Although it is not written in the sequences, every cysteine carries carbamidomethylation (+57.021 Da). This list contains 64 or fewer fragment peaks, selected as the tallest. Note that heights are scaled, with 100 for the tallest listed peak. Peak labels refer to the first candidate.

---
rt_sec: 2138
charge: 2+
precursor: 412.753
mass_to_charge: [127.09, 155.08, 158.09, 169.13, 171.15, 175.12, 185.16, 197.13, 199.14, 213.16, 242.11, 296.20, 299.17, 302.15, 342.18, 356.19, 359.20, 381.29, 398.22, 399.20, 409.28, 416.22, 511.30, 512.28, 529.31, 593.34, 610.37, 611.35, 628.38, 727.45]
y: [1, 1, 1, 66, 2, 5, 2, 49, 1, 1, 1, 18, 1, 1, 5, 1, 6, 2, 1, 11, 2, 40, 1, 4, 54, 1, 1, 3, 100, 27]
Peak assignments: y1 +R (175.12) | y3 +PS (359.20) | y4 +G (416.22) | y5 +L (529.31) | y6 +V (628.38) | y7 +V (727.45) | b2 +PV (197.13) | b3 +V (296.20) | b4 +L (409.28) | y1-NH3 (158.09) | y3-NH3 (342.18) | y4-H2O (398.22) | y4-NH3 (399.20) | y5-H2O (511.30) | y5-NH3 (512.28) | y6-H2O (610.37) | y6-NH3 (611.35) | a2 (169.13) | a4 (381.29) | int GP-CO (127.09) | int GP (155.08) | int VV-CO (171.15) | int VL-CO (185.16) | int VV (199.14) | int VL (213.16) | int GPS (242.11)
Assignment: PVVLGPSR
Conf.: high, 99%
Share of listed intensity explained: 99%
Neutral mass: 823.491 Da
Residues whose order the peaks leave open: P6-S7

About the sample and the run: Material from Homo sapiens was analysed. Fragmentation used: HCD.